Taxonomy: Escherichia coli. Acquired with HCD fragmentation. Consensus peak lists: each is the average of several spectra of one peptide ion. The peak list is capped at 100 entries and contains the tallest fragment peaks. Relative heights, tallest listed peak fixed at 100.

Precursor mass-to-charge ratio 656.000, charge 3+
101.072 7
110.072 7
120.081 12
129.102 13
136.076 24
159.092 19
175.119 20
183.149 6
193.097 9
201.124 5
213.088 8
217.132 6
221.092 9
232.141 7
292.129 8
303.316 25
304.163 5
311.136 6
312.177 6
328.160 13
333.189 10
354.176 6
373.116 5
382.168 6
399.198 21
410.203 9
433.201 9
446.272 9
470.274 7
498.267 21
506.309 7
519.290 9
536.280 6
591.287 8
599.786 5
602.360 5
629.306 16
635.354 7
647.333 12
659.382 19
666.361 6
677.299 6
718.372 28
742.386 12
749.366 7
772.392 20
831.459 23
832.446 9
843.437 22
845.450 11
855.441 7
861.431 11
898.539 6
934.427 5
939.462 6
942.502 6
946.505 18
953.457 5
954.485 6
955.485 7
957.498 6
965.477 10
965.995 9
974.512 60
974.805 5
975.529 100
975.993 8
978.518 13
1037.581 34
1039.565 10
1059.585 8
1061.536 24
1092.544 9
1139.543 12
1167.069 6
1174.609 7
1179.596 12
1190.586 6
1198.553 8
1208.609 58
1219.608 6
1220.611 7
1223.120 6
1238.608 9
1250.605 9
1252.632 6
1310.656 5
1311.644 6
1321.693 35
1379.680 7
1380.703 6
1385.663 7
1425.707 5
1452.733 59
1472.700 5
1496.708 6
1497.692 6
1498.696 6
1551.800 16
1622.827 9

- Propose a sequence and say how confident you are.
  #1 AGAQAVM[Oxidation]IFDTWGGVLTGR, 99%

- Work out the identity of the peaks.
  a2 at 101.072; immonium F at 120.081; immonium W at 159.092; y1 at 175.119; y2 at 232.141; b4-NH3 at 311.136; b4 at 328.160; y3 at 333.189; b5-NH3 at 382.168; b5 at 399.198; y4 at 446.272; a6 at 470.274; b6 at 498.267; y6 at 602.360; y7 at 659.382; y8 at 845.450; y18-NH3(2+) at 939.462; y9 at 946.505; y10 at 1061.536; y11-H2O at 1190.586; y11 at 1208.609; y12 at 1321.693

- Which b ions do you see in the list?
  b4, b5 and b6.

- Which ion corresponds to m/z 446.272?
  m/z 446.272 is labelled y4, which refers to the last 4 residues (LTGR), charge 1+.

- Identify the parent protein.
  Uroporphyrinogen decarboxylase (hemE, P29680), residues 199 to 217.

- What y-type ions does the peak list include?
  y1, y2, y3, y4, y6, y7, y8, y9, y10, y11 and y12.